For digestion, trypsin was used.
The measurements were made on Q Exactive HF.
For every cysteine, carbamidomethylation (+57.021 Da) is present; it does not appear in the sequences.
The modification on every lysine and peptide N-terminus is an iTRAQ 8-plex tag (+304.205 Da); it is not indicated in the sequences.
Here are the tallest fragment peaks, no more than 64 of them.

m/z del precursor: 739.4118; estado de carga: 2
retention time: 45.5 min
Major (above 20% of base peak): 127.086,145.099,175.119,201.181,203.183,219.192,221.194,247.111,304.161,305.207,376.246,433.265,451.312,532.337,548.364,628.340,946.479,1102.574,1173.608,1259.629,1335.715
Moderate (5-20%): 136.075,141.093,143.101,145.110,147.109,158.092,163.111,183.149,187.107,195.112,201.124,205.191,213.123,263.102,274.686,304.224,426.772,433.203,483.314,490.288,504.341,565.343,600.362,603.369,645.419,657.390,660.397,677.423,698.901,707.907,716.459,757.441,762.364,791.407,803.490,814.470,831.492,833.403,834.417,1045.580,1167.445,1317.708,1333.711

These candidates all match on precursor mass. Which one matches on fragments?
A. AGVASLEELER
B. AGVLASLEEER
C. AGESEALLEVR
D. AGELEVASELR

(B)
Match counts for b and y ions: 9 for A, 13 for B, 4 for C and 4 for D.

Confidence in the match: near certain, 99%
Ions assigned:
  433.265 b2
  175.119 y1
  376.246 b1
  1102.574 y10
  304.161 y2
  532.337 b3
  946.479 y8
  645.419 b4
  504.341 a3
  833.403 y7
  433.203 y3
  762.364 y6
  716.459 b5
  803.490 b6
  158.092 y1-17